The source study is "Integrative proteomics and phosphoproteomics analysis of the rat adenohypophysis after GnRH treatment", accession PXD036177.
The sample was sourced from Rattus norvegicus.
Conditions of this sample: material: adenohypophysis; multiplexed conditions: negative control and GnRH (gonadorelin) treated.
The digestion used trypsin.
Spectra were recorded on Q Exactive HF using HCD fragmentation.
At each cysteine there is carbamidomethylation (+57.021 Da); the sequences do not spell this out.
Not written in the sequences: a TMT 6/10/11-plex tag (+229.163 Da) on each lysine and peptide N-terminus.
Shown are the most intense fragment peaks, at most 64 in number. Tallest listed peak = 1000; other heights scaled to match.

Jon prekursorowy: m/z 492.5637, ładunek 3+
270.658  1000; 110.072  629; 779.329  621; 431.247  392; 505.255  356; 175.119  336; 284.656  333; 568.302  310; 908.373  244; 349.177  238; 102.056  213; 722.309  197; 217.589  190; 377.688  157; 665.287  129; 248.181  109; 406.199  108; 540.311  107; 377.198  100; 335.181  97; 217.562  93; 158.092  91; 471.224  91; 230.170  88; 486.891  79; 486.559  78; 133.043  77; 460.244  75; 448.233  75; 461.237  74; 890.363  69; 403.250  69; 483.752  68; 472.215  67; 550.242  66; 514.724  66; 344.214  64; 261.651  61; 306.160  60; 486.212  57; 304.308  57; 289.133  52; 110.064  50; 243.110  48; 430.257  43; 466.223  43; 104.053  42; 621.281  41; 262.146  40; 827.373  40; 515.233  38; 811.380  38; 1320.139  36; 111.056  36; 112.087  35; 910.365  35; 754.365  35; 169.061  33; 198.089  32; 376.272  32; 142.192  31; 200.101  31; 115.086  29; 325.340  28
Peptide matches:
1) NSHEGGCGAAMR, probability 99%
Molecular formula: C54[13C]4H95N20[15N]O20S2; Calculated monoisotopic mass: 1474.6608 Da; Intensity explained: 68%; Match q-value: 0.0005; Protein match: ADP-ribosylhydrolase ARH1 (Adprh, Q02589); Species: Rattus norvegicus; Neutral mass: 1474.669 Da; Cleavage: one end was not made by the enzyme; Stretches of unproven order: none
What each peak is: 102.056: imm(E), 104.053: imm(M), 110.072: imm(H), 112.087: imm(R-NH3), 133.043: imm(C(cam)), 158.092: y1-NH3, 175.119: y1, 230.170: intact tag, 284.656: b3++, 289.133: y2-NH3, 306.160: y2, 344.214: b1, 349.177: b4++, 377.198: y3, 377.688: b5++, 403.250: a2, 406.199: b6++, 431.247: b2, 448.233: y4, 486.212: b7++, 486.559: precursor-H2O+++, 486.891: precursor-NH3+++, 505.255: y5, 514.724: b8++, 540.311: a3, 550.242: b9++, 568.302: b3, 665.287: y6, 722.309: y7, 754.365: b5, 779.329: y8, 811.380: b6, 890.363: y9-H2O, 908.373: y9